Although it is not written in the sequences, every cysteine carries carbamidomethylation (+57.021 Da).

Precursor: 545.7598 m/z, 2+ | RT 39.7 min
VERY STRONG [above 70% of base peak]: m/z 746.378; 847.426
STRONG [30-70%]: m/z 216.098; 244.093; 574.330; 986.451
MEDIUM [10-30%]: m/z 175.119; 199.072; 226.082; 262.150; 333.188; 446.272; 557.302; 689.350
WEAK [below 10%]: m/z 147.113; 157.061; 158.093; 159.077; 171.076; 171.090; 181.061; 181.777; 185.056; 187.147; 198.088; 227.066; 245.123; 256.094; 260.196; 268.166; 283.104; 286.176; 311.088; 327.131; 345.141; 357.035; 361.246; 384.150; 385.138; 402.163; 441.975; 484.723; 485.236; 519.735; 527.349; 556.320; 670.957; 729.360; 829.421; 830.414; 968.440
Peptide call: NETGDQLASR [99%]
Molecular formula: C42H71N15O19
Error: -0.0 ppm
Measured neutral mass: 1089.505 Da
Residues the ladder does not order: N1-E2
Fragment assignments:
175.119 → y1
262.150 → y2
333.188 → y3
446.272 → y4
574.330 → y5
746.378 → y7
847.426 → y8
244.093 → b2
345.141 → b3
402.163 → b4
158.093 → y1-NH3
245.123 → y2-NH3
556.320 → y5-H2O
557.302 → y5-NH3
829.421 → y8-H2O
226.082 → b2-H2O
227.066 → b2-NH3
327.131 → b3-H2O
384.150 → b4-H2O
385.138 → b4-NH3
216.098 → a2
159.077 → int TG

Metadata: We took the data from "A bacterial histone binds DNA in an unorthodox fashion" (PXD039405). Recorded for this sample: organism: Bdellovibrio bacteriovorus; material: cells; extract: whole cell extract; method: Q Exactive, HCD, 120 min gradient. Proteolysis: trypsin. Tandem mass spectra were obtained by HCD.